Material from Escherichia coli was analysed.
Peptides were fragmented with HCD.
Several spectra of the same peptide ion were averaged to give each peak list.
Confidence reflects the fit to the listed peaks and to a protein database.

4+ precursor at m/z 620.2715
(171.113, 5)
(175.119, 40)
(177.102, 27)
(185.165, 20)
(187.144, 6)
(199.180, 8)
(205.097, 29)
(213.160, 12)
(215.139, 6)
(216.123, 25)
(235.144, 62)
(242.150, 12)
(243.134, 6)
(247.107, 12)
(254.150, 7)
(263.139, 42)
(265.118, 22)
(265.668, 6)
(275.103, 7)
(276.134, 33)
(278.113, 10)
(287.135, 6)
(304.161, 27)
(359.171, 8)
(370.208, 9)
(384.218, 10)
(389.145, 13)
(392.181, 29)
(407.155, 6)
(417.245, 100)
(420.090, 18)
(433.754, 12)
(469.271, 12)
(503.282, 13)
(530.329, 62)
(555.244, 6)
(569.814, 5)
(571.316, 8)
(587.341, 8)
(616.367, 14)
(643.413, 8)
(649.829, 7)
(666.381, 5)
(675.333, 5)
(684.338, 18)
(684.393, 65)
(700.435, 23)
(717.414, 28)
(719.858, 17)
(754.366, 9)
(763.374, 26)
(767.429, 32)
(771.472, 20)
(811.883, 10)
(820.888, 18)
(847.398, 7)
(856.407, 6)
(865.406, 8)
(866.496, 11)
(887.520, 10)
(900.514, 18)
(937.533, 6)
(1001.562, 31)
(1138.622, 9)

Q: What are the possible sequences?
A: VYEYNADSAS[Phospho]C[Carbamidomethyl]HTEAGLILER
Certainty: very likely, 95%

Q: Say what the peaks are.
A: internal GL (171.11) | y1 (175.12) | internal LE-CO (215.14) | a2 (235.14) | internal AGL (242.15) | internal LE (243.13) | b2 (263.14) | y4 2+ (265.67) | internal YN (278.11) | y2-NH3 (287.14) | y2 (304.16) | internal EYN-H2O (389.15) | b3 (392.18) | internal EYN (407.16) | y3 (417.25) | y4 (530.33) | b4 (555.24) | y10 2+ (569.81) | y5 (643.41) | y11 2+ (649.83) | y12-H3PO4 2+ (684.34) | y6 (700.44) | y13-H3PO4 2+ (719.86) | y14-H3PO4 2+ (763.37) | y7 (771.47) | y15-H3PO4 2+ (820.89) | y16-H3PO4 2+ (856.41) | y8 (900.51) | y9 (1001.56) | y10 (1138.62)

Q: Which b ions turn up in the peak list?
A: b2, b3 and b4.

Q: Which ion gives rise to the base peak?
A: m/z 417.245 is identified as y3, representing the last 3 residues (LER), charge 1+.